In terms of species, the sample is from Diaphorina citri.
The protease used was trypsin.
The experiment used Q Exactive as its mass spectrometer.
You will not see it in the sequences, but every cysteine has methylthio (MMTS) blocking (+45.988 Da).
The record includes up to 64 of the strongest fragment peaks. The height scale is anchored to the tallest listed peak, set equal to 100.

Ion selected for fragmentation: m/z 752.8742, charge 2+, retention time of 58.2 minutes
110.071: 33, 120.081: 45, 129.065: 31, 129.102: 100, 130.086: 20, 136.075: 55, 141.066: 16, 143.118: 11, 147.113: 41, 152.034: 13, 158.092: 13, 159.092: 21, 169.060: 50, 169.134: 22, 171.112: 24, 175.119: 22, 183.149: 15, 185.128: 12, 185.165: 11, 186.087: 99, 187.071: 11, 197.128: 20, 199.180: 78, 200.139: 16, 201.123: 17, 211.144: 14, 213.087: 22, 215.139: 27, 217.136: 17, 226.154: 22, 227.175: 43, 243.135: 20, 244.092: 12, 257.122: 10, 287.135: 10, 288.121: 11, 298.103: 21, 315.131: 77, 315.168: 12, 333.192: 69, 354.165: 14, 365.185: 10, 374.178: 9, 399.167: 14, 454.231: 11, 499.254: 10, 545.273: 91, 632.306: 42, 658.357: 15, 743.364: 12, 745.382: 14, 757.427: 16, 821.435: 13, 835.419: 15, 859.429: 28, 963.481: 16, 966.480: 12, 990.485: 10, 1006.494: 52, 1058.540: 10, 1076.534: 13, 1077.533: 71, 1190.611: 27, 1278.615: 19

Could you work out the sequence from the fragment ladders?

The neutral mass calculated from the precursor m/z 752.8742 and charge 2+ is 1503.734 Da.

y ladder as read from the C-terminus, with water plus a proton (19.018) as the base:
y1 147.113: +128.095 = K
y2 333.192: +186.079 = W
y4 545.273: +212.081 = a gap that may be D + P (this step gives no order)
y5 632.306: +87.033 = S
y6 745.382: +113.076 = L/I
y7 859.429: +114.047 = N
y8 1006.494: +147.065 = F
y9 1077.533: +71.039 = A
y10 1190.611: +113.078 = L/I
Between the last y ion and the whole peptide (MH+): 314.13 = a gap that may be Q + W (this step gives no order)

From a start of one proton (1.007), the b ions read from the N-terminal end:
b2 186.087: +185.080 = a gap that may be A + N, or G + Q (this step gives no order)
b3 315.131: +129.044 = E
b5 499.254: +184.123 = a gap that may be A + L/I (this step gives no order)

These singly charged ions give only part of the sequence: <gap 185.080>ELAFNLS<gap 212.081>WK. Any L could be I.

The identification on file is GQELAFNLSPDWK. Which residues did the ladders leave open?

Gap 185.080 -> GQ (185.080)
Gap 212.081 -> PD (212.080)
Whole peptide: calculated 1503.736 Da, measured 1503.734.

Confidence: 99%
Identified fragments:
- imm. F, 120.081
- y1-H2O, 129.102
- y1-NH3, 130.086
- y1, 147.113
- a2, 158.092
- imm. W, 159.092
- b2-NH3, 169.060
- int LA, 185.128
- b2, 186.087
- int LS, 201.123
- int PD, 213.087
- int EL-CO, 215.139
- int EL, 243.135
- a3, 287.135
- b3-NH3, 298.103
- b3, 315.131
- int NLS, 315.168
- y2, 333.192
- int PDW, 399.167
- b5, 499.254
- y4, 545.273
- y5, 632.306
- y6, 745.382
- y7, 859.429
- y8, 1006.494
- y9, 1077.533
- y10, 1190.611